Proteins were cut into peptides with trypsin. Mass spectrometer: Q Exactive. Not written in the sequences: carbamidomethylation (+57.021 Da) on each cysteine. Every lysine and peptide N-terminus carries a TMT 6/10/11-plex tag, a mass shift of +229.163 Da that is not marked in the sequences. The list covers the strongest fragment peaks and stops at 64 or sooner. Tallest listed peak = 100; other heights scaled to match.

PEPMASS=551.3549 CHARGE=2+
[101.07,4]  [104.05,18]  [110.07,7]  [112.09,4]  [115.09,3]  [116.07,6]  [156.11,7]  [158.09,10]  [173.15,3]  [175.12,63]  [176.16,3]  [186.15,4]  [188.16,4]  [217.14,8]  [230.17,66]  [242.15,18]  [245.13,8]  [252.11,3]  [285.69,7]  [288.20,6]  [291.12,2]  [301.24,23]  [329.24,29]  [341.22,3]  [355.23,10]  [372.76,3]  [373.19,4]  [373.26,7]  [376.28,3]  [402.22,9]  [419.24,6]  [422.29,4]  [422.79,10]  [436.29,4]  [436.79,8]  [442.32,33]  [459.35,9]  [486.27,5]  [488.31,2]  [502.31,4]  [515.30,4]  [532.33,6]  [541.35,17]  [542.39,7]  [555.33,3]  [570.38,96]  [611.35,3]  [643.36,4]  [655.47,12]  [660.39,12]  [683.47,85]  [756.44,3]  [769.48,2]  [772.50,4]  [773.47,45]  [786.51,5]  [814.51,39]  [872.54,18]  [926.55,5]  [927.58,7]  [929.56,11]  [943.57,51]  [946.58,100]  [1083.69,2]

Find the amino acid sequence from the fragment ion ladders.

Precursor neutral mass is 1100.695 Da (m/z 551.3549, charge state 2+).

With water plus a proton (19.018) as the starting point, the y ladder from the C-terminus reads:
y1 175.12: +156.10 = R
y2 288.20: +113.08 = L/I
y3 419.24: +131.04 = M
y4 532.33: +113.09 = L/I
y5 660.39: +128.06 = Q
y6 773.47: +113.08 = L/I
From the final y ion to the whole peptide (MH+): 328.23 = V with the terminal +229.16

b-ion ladder, read starting at the N-terminus, from a single proton (1.007):
b1 329.24: +328.23 = V with the terminal +229.16
b2 442.32: +113.08 = L/I
b3 570.38: +128.06 = Q
b4 683.47: +113.09 = L/I
b5 814.51: +131.04 = M
Subtracting water and the last b ion from MH+: 269.18 = a gap that could be L/I + R

The assignment is VLQLMLR, and calculation gives its mass as 1100.694 Da. The ladders do not distinguish L from I.

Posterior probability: 99%
Fragment ions: {"101.07": "immonium Q", "104.05": "immonium M", "112.09": "immonium R-17", "158.09": "y1-17", "175.12": "y1", "217.14": "int(LM-28)", "230.17": "cleaved tag", "242.15": "int(LQ)", "245.13": "int(LM)", "288.20": "y2", "301.24": "a1", "329.24": "b1", "355.23": "int(LQL)", "373.19": "int(QLM)", "402.22": "y3-17", "419.24": "y3", "442.32": "b2", "486.27": "int(LQLM)", "515.30": "y4-17", "532.33": "y4", "542.39": "a3", "570.38": "b3", "643.36": "y5-17", "655.47": "a4", "660.39": "y5", "683.47": "b4", "756.44": "y6-17", "773.47": "y6", "786.51": "a5", "814.51": "b5"}